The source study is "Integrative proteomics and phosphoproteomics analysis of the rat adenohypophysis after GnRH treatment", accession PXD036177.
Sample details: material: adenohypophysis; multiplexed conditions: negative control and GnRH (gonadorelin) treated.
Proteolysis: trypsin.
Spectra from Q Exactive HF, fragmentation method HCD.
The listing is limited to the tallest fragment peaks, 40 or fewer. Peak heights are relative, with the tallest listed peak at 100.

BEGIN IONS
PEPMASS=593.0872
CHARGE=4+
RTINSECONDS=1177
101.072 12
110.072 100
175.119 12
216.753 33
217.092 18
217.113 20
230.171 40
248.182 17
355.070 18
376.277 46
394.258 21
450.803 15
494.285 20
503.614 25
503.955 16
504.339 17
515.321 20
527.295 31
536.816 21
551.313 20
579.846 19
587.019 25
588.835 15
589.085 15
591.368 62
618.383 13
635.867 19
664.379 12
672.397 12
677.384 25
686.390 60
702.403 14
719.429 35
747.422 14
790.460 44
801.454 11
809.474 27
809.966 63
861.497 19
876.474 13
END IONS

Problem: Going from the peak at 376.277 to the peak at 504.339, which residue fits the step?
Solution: The spacing comes out at 128.062. That corresponds to glutamine (Q), residue mass 128.059.

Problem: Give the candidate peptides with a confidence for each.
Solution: [+229.1629]-EK[+229.1629]PQMPTTHAAQSQK[+229.1629]
Match confidence: 0.99

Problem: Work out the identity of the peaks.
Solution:
- 101.072: Imm-Q
- 110.072: Imm-H
- 230.171: whole tag
- 376.277: y1
- 503.614: b9^3
- 504.339: y2
- 527.295: b10^3
- 536.816: b5^2
- 588.835: precursor-NH3^4
- 589.085: precursor-NH3^4 isotope
- 591.368: y3
- 635.867: b7^2
- 677.384: b8-H2O^2
- 686.390: b8^2
- 702.403: y4-NH3
- 719.429: y4
- 790.460: y5
- 861.497: y6

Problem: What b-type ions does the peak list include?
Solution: b5, b7, b8, b9 and b10.

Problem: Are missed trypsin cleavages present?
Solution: It has none.